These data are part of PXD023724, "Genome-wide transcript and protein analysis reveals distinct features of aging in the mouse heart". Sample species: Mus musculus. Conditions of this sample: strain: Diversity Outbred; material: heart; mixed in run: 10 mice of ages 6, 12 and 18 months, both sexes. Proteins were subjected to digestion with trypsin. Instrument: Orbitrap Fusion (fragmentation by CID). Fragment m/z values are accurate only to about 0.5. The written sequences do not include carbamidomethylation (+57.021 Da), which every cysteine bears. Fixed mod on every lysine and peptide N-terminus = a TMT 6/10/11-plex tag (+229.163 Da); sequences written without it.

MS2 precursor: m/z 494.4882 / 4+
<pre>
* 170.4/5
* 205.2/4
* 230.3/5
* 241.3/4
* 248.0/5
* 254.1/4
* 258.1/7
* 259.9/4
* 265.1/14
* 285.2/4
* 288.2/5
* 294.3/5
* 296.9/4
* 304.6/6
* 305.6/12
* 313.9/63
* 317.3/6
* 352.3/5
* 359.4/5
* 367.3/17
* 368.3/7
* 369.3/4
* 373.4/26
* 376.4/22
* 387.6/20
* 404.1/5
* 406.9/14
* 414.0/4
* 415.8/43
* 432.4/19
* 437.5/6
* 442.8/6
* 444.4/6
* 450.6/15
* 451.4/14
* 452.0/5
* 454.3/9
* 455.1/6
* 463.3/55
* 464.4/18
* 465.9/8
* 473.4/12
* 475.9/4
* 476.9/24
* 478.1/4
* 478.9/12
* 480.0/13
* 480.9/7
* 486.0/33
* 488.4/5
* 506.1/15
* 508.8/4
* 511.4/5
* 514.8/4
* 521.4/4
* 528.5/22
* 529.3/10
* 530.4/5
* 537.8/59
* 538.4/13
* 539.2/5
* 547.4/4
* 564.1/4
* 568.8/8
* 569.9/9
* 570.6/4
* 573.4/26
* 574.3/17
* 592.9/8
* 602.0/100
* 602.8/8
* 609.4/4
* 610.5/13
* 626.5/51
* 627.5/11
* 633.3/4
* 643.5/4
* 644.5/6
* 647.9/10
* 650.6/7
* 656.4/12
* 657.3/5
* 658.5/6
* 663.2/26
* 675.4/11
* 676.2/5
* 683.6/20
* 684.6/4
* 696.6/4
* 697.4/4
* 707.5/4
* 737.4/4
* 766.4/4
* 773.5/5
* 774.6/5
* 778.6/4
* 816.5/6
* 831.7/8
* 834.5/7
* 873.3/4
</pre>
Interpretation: unidentified
Measured neutral mass: 1973.924 Da